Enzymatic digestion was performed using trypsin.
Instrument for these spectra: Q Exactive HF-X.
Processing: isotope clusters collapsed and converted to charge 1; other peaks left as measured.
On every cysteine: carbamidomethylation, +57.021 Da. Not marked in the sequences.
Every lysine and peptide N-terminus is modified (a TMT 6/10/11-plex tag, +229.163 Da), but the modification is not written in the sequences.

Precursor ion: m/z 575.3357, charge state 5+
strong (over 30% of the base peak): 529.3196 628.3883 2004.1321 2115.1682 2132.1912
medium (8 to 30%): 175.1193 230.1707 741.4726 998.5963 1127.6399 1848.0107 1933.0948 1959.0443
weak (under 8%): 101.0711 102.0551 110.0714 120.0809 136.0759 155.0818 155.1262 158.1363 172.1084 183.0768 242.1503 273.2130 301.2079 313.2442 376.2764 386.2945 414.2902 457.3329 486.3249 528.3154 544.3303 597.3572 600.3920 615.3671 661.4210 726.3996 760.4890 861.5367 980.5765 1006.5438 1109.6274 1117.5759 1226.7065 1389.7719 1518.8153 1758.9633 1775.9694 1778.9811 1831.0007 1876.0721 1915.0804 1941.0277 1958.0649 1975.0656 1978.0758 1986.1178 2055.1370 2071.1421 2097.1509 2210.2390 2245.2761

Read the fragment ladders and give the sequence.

The precursor at m/z 575.3357 with charge 5+ has a neutral mass of 2871.642 Da.

Stepping through the y ions from the C-terminus, beginning from water plus a proton (19.018):
y1 175.1193: +156.1015 = R
y3 661.4210: +486.3017 = possibly E + K(+229.16) (order not shown)
y4 760.4890: +99.0680 = V
y5 861.5367: +101.0477 = T
y6 998.5963: +137.0596 = H
y7 1127.6399: +129.0436 = E
y8 1226.7065: +99.0666 = V
y9 1389.7719: +163.0654 = Y
y10 1518.8153: +129.0434 = E
y11 1876.0721: +357.2568 = K(+229.16)
y12 1933.0948: +57.0227 = G
y13 2004.1321: +71.0373 = A
y14 2132.1912: +128.0591 = Q
y15 2245.2761: +113.0849 = L/I
The last y ion falls 627.37 short of MH+, which corresponds to a stretch that the mass alone does not identify

b fragments, read from the N-terminus, starting with one proton (1.007):
b1 301.2079: +300.2006 = A with the terminal +229.16
b2 414.2902: +113.0823 = L/I
b3 529.3196: +115.0294 = D
b4 628.3883: +99.0687 = V
b5 741.4726: +113.0843 = L/I

These steps get as far as ALDVLQAGKEYVEHTV[486.3017 Da]R, leaving the gaps open. Leu and Ile weigh the same, so both are written L.

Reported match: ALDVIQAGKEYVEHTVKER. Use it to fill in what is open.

K(tmt)E weighs 486.300, for the gap of 486.3017.
Calculated mass 2871.643 Da; observed 2871.642 Da.

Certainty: 99%
Fragment assignments: b3 529.3196, b4 628.3883, y13 2004.1321, y14-17 2115.1682, y14 2132.1912, y12 1933.0948, y6 998.5963, whole tag 230.1707, b5 741.4726, y1 175.1193, y7 1127.6399, imm(H) 110.0714, imm(Q) 101.0711, imm(Y) 136.0759, b2 414.2902, y5 861.5367, y9 1389.7719, y8 1226.7065, y15 2245.2761, b1 301.2079, a4 600.3920, y13-18 1986.1178, y10 1518.8153, y4 760.4890, y12-18 1915.0804, y11 1876.0721, int. IQ 242.1503, y3 661.4210, int. VK 457.3329, int. GKE 544.3303, int. AGKE 615.3671, y7-18 1109.6274, imm(E) 102.0551, a1 273.2130, int. AGK 486.3249, a2 386.2945